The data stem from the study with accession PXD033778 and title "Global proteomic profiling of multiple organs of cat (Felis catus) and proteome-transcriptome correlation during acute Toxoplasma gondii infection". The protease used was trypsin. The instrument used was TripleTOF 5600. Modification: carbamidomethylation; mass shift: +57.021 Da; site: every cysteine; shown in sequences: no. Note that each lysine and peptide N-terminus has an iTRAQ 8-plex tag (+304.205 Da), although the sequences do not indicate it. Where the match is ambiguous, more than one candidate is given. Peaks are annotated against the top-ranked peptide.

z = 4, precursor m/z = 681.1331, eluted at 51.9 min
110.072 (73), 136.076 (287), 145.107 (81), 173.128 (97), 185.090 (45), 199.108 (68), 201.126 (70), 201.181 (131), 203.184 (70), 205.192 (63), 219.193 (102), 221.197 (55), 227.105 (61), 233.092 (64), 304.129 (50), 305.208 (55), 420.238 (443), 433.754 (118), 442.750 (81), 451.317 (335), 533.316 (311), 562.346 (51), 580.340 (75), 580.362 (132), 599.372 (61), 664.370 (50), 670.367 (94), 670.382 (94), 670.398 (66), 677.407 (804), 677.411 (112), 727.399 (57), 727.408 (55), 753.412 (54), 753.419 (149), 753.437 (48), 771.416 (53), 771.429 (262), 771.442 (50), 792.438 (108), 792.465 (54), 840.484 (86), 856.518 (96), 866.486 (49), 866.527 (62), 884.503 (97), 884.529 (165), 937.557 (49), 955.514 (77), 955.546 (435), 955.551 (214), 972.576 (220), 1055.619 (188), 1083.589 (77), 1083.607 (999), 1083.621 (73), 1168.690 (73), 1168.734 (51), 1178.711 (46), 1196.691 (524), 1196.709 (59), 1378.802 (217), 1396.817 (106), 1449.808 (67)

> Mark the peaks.
| m/z | ion |
|---|---|
| 110.072 | Imm-H |
| 136.076 | Imm-Y |
| 420.238 | b1 |
| 433.754 | b5-H2O++ |
| 451.317 | y1 |
| 562.346 | y2-H2O |
| 580.362 | y2 |
| 670.382 | b3 |
| 677.411 | y3 |
| 753.419 | b4-H2O |
| 771.429 | b4 |
| 792.438 | y4 |
| 955.551 | b6 |
| 1055.619 | a7 |
| 1083.607 | b7 |
| 1168.690 | a8 |
| 1196.691 | b8 |
| 1378.802 | b10-H2O |
| 1396.817 | b10 |

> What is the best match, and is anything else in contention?
DIHTLAQLISAYSLVDPEK
Estimated confidence: very high, 99%

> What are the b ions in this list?
b1, b3, b4, b6, b7, b8 and b10.

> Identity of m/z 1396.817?
For m/z 1396.817, the assignment is b10: the first 10 residues (DIHTLAQLIS), charge 1+.

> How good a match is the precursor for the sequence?
The mass error is -6.5 ppm, as the calculated m/z is 681.1375.

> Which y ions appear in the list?
y1, y2, y3 and y4.